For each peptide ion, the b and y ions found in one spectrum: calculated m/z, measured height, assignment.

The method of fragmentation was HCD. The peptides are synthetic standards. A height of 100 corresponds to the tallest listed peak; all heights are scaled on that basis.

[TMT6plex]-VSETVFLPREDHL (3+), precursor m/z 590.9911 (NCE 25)
[132.1019:29] = y1
[269.1608:14] = y2
[383.6957:14] = y6(2+)
[440.2378:14] = y7(2+)
[513.7720:14] = y8(2+)
[545.3132:14] = b3
[563.3062:14] = y9(2+)
[646.3609:29] = b4
[694.3928:14] = b10(2+)
[745.4293:71] = b5
[751.9062:100] = b11(2+)
[766.3842:71] = y6
[820.4357:71] = b12(2+)
[879.4683:14] = y7
[892.4977:43] = b6
[1026.5367:29] = y8

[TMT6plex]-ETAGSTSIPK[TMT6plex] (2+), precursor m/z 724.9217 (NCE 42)
[359.2128:26] = b1
[376.2757:13] = y1
[460.2605:17] = b2
[473.3285:100] = y2
[531.2976:11] = b3
[586.4125:4] = y3
[588.3190:9] = b4
[673.4446:4] = y4
[675.3511:11] = b5
[774.4922:2] = y5
[776.3987:13] = b6
[861.5243:1] = y6
[863.4308:27] = b7
[918.5458:3] = y7
[976.5148:8] = b8
[989.5829:1] = y8
[1090.6306:2] = y9

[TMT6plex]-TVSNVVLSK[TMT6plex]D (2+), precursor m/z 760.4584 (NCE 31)
[331.2179:82] = b1
[430.2863:73] = b2
[491.3027:27] = y2
[517.3184:34] = b3
[578.3347:83] = y3
[631.3613:61] = b4
[691.4188:80] = y4
[693.9397:100] = b9(2+)
[730.4297:83] = b5
[790.4872:66] = y5
[829.4981:63] = b6
[889.5556:21] = y6
[942.5822:46] = b7
[1003.5985:21] = y7
[1029.6141:15] = b8
[1090.6306:48] = y8
[1189.6990:32] = y9

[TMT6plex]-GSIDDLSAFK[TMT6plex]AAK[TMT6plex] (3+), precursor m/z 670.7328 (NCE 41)
[287.1917:20] = b1
[374.2237:38] = b2
[376.2757:51] = y1
[438.3076:15] = y4(2+)
[447.3128:45] = y2
[487.3078:17] = b3
[511.8418:19] = y5(2+)
[518.3500:59] = y3
[547.3604:16] = y6(2+)
[590.8763:17] = y7(2+)
[602.3347:61] = b4
[647.4184:41] = y8(2+)
[704.9318:18] = y9(2+)
[717.3616:100] = b5
[746.9242:19] = b10(2+)
[762.4453:8] = y10(2+)
[782.4427:13] = b11(2+)
[817.9614:6] = b12(2+)
[818.9874:4] = y11(2+)
[830.4457:18] = b6
[862.5034:3] = y12(2+)
[875.6078:10] = y4
[917.4777:18] = b7
[988.5148:14] = b8
[1022.6763:7] = y5
[1093.7134:5] = y6
[1135.5833:7] = b9
[1180.7454:6] = y7

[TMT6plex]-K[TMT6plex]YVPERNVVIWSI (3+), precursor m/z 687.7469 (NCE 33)
[132.1019:13] = y1
[219.1339:42] = y2
[294.2177:6] = b1(2+)
[375.7494:13] = b2(2+)
[405.2133:10] = y3
[425.2836:39] = b3(2+)
[538.3312:3] = b5(2+)
[587.4281:1] = b1
[616.3818:1] = b6(2+)
[673.4033:6] = b7(2+)
[722.9374:15] = b8(2+)
[772.4717:67] = b9(2+)
[829.0137:100] = b10(2+)
[849.5599:3] = b3
[922.0533:27] = b11(2+)
[965.5694:12] = b12(2+)
[1212.6736:12] = y10

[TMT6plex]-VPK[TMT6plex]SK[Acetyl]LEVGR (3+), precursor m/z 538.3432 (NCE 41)
[175.1190:31] = y1
[232.1404:7] = y2
[329.2386:47] = b1
[331.2088:25] = y3
[392.2783:6] = b3(2+)
[435.7943:5] = b4(2+)
[460.2514:5] = y4
[520.8470:27] = b5(2+)
[573.3355:6] = y5
[577.3891:14] = b6(2+)
[594.3691:3] = y8(2+)
[641.9104:26] = b7(2+)
[642.8955:100] = y9(2+)
[691.4446:2] = b8(2+)
[719.9553:5] = b9(2+)
[743.4410:4] = y6
[830.4730:7] = y7
[1284.7837:3] = y9

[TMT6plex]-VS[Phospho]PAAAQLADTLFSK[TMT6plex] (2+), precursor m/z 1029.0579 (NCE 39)
[329.2386:80] = b1
[376.2757:79] = y1
[463.3078:100] = y2
[496.2370:24] = b2
[610.3762:87] = y3
[664.3268:20] = b4
[723.4603:33] = y4
[735.3640:22] = b5
[824.5079:90] = y5
[934.4597:13] = b7
[939.5349:30] = y6
[1010.5720:43] = y7
[1123.6560:25] = y8
[1251.7146:11] = y9
[1322.7517:27] = y10
[1393.7888:19] = y11
[1464.8259:6] = y12
[1561.8788:24] = y13

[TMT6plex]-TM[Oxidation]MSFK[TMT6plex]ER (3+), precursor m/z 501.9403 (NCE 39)
[175.1190:100] = y1
[304.1616:5] = y2
[331.2179:20] = b1
[404.7476:16] = y4(2+)
[448.2636:11] = y5(2+)
[478.2533:13] = b2
[513.7838:13] = y6(2+)
[600.8297:4] = b6(2+)
[609.2938:3] = b3
[665.3510:7] = b7(2+)
[696.3258:2] = b4
[895.5199:2] = y5

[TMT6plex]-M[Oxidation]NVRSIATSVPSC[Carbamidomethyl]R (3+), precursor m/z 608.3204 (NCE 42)
[175.1190:100] = y1
[260.1208:13] = y4(2+)
[335.1496:9] = y2
[373.7127:4] = b4(2+)
[417.2287:2] = b5(2+)
[422.1816:11] = y3
[491.2485:7] = b2
[509.2893:3] = b7(2+)
[519.2344:86] = y4
[559.8131:3] = b8(2+)
[590.3170:5] = b3
[603.3291:11] = b9(2+)
[617.3221:3] = y11(2+)
[618.3028:15] = y5
[652.8633:2] = b10(2+)
[666.8563:5] = y12(2+)
[705.3348:25] = y6
[723.8777:22] = y13(2+)
[806.3825:25] = y7
[877.4196:27] = y8
[990.5037:10] = y9
[1077.5358:17] = y10